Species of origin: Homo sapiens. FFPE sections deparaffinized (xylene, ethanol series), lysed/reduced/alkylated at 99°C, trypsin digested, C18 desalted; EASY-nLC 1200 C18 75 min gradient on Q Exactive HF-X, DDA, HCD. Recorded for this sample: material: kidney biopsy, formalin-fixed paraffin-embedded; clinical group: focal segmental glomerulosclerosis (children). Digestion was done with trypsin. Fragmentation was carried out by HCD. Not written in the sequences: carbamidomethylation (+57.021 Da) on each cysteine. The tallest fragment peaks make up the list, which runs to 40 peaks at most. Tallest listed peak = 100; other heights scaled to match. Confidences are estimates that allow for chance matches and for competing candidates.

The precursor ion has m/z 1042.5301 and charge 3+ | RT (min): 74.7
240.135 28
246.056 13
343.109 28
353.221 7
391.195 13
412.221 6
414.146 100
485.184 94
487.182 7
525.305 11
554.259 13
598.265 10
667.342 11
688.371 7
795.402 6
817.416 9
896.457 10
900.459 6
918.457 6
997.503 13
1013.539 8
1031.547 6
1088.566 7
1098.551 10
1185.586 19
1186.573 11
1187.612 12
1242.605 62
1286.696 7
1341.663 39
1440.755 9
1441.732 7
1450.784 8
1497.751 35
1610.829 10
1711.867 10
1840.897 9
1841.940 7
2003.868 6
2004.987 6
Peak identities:
  391.195 y3
  554.259 y4
  667.342 y5
  795.402 y6
  896.457 y7
  997.503 y8
  1098.551 y9
  1185.586 y10
  1242.605 y11
  1341.663 y12
  1440.755 y13
  1497.751 y14
  1610.829 y15
  1711.867 y16
  246.056 b2
  343.109 b3
  414.146 b4
  485.184 b5
  598.265 b6
  240.135 int PAA
  353.221 int PAAL
  412.221 int PLSN
  525.305 int PLSNL
  688.371 int PLSNLY
Putative peptide: (fo)-GCPAALPLSNLYETLGVVGSTTTQLYTDR 90%
Mods: formylation on the N-terminus; Elemental formula: C136H217N35O47S; Precursor error: +9.5 ppm; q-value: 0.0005; Protein: Transforming growth factor-beta-induced protein ig-h3 (TGFBI, Q15582); Residues: 96-124; Observed mass: 3124.568 Da; Residues the ladder does not order: G1-C2, P7-E13, T27-R29